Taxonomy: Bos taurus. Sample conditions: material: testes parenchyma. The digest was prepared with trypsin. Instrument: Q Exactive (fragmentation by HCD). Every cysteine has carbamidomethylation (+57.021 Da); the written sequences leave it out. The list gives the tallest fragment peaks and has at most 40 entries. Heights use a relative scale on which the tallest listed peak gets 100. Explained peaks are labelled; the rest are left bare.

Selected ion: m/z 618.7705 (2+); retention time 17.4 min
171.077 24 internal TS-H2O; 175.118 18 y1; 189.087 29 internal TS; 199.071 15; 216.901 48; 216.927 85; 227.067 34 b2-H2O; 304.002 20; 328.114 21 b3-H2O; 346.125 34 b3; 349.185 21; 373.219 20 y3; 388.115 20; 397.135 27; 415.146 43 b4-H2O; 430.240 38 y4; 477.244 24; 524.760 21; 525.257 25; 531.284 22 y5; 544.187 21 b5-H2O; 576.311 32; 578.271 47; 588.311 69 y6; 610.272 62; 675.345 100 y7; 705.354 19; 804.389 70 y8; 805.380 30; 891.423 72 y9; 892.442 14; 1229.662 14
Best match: (ac)-SDTSESGTGPTR
Confidence: secure, 99%
Chemical formula: C47H77N15O24
Error: -0.1 ppm
Taxon: Bos taurus
Residues whose order the peaks leave open: S1-T3, P10-T11
Further peaks fit a co-eluting peptide: QEM(ox)QEVQSSR, charge 2, m/z 619.28; its peaks: 349.185 -> y3, 477.244 -> y4, 576.311 -> y5, 705.354 -> y6